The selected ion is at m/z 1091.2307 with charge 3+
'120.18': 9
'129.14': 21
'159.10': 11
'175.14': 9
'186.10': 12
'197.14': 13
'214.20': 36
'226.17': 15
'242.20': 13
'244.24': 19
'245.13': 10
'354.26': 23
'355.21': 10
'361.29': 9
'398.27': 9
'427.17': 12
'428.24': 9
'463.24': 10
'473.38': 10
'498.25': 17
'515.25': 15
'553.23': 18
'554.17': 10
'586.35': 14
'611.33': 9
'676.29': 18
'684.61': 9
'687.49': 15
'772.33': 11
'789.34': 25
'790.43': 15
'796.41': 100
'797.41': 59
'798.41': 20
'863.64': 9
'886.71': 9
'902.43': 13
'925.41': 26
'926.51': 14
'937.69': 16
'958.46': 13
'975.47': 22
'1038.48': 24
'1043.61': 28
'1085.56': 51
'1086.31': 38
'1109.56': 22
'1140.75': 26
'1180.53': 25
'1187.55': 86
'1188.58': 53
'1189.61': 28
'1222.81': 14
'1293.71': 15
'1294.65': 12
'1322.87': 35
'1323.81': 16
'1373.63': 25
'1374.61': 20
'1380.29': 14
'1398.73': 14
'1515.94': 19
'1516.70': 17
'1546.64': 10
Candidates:
1. QLSDAISIIGREDFPQKWPDLLTEMVNR (0.90)
Chemical formula: C145H231N39O45S | Theoretical neutral mass: 3270.6707 Da | Precursor mass error: -0.1 ppm | Intensity explained: 39% | Protein: Exportin-2 (CSE1L, P55060) | Residues: 110-137 | Protein's organism: Homo sapiens | Observed mass: 3270.670 Da | Stretches of unproven order: Q1-L2, S3-A5, S7-I8, I9-D13, F14-K17, P19-D20, L21-N27
Annotated peaks: 1187.55 (y10) | 1188.58 (y10 13C) | 1085.56 (p-H2O+++) | 214.20 (a2) | 1322.87 (y22++) | 1373.63 (y11) | 975.47 (y8) | 1374.61 (y11 13C) | 1515.94 (y26++) | 498.25 (b5-NH3) | 937.69 (y15++) | 515.25 (b5) | 687.49 (y11++) | 1398.73 (b13) | 1222.81 (y20++) | 242.20 (b2) | 958.46 (y8-NH3) | 427.17 (b4-NH3) | 159.10 (W immonium) | 611.33 (b6-NH3) | 120.18 (F immonium) | 175.14 (y1)

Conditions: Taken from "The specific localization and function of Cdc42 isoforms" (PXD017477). The sample was taken from Homo sapiens. Experimental condition: strain: HEK; material: cell lysate; extract: GFP-Trap immunoprecipitation, on-bead trypsin/LysC digest; time: 2 days after transfection. Digest: trypsin. Fragmentation: HCD; instrument: Orbitrap Fusion. The fragment scans are low resolution (about ±0.5 m/z).